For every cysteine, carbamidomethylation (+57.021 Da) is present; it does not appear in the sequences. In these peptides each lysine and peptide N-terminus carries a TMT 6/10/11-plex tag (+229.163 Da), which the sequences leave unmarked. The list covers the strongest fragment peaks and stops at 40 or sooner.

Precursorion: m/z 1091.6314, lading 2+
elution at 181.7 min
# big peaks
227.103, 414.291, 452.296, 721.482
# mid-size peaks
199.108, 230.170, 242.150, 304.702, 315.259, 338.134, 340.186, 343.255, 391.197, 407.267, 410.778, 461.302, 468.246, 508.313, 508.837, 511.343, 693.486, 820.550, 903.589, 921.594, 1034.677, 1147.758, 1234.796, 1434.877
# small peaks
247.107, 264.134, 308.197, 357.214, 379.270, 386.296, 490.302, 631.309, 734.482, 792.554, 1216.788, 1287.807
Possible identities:
  LAPPLVTLLSAEPELQYV (99%)
PTMs: only the fixed ones | Formula: C100[13C]4H169N20[15N]O29 | Error: -0.8 ppm | Intensity explained: 76% | Backbone bonds with an ion: 10 of 17 | Taxon: Homo sapiens | Measured neutral mass: 2181.248 Da | Peptide ends: one end was not made by the enzyme | Order not fixed by the main ion series: P4-L5, A11-E12, P13-V18
Interpreted peaks:
b1 343.255
b2 414.291
b3 511.343
b5 721.482
b6 820.550
b7 921.594
b8 1034.677
b9 1147.758
b10 1234.796
b12 1434.877
y3-H2O 391.197
b7-H2O 903.589
b10-H2O 1216.788
a1 315.259
a2 386.296
a5 693.486
a6 792.554
int(EP-CO) 199.108
int(EP) 227.103
int(LQ) 242.150
int(PPL) 308.197
int(PEL) 340.186
int(PPLV) 407.267
int(PELQ) 468.246
int(PPLVT) 508.313
int(PELQY) 631.309
tag ion 230.170

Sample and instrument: The sample analysed here came from Homo sapiens. Conditions of this sample: material: lung tissue; clinical group: never-smoker lung adenocarcinoma without EGFR or ALK alteration; extract: tryptic peptides, high-pH reversed-phase fraction, global proteome; fraction: 19. Protease for the digest: trypsin. The instrument in this experiment was Q Exactive; ions were fragmented by HCD.